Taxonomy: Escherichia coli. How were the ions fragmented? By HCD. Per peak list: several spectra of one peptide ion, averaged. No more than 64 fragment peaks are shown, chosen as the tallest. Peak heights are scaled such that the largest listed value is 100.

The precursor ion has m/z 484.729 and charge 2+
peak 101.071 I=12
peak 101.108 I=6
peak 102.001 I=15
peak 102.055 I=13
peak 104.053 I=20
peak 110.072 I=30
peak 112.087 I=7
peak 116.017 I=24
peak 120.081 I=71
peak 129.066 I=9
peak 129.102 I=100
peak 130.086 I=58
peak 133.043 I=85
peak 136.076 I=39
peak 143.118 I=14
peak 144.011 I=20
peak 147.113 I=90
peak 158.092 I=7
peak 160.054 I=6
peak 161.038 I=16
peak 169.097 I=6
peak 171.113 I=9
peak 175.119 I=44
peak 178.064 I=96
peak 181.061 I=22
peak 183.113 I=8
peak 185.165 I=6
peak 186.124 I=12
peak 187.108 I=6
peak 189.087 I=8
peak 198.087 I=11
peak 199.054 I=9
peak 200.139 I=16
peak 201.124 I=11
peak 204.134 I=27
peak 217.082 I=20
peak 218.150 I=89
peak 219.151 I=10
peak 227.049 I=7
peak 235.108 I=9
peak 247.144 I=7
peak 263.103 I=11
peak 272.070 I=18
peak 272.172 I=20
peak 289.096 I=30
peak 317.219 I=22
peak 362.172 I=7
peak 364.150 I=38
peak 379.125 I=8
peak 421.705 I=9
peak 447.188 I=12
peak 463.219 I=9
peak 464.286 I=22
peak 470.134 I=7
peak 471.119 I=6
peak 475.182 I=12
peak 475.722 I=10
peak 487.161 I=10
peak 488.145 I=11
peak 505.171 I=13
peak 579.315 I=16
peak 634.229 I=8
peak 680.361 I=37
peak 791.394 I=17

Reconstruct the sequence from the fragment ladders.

Converting the precursor at m/z 484.729 (2+) to neutral mass gives 967.443 Da.

y series, C-terminal end first, starting from the mass of water plus a proton (19.018):
y1 147.113: +128.095 = K
y2 218.150: +71.037 = A
y3 317.219: +99.069 = V
y4 464.286: +147.067 = F
y5 579.315: +115.029 = D
y6 680.361: +101.046 = T
Subtract the last y ion from the whole peptide (MH+): 288.09 = an unread stretch

b ladder from the N-terminus, baseline proton = 1.007:
b ion 289.096: +288.089 = an unread stretch
b ion 505.171: +216.075 = a mass that would fit C + L/I, or D + T, or E + S

These singly charged ions give only part of the sequence: <gap 288.089>TDFVAK.

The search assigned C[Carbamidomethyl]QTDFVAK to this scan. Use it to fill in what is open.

The gap of 288.089 is C[Carbamidomethyl]Q, calculated 288.089.
The whole peptide comes to 967.443 Da, against 967.443 measured.

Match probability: 0.99
Peak assignments:
101.071: Imm-Q
101.108: Imm-K
120.081: Imm-F
129.102: y1-H2O
130.086: y1-NH3
133.043: a1
143.118: VA-CO internal
147.113: y1
171.113: VA internal
189.087: TD-CO internal
200.139: y2-H2O
201.124: y2-NH3
217.082: TD internal
218.150: y2
219.151: FV-CO internal
235.108: DF-CO internal
247.144: FV internal
263.103: DF internal
272.070: b2-NH3
289.096: b2
317.219: y3
362.172: DFV internal
364.150: TDF internal
463.219: TDFV internal
464.286: y4
475.722: precursor-H2O^2
487.161: b4-H2O
488.145: b4-NH3
505.171: b4
579.315: y5
634.229: b5-H2O
680.361: y6
791.394: y7-NH3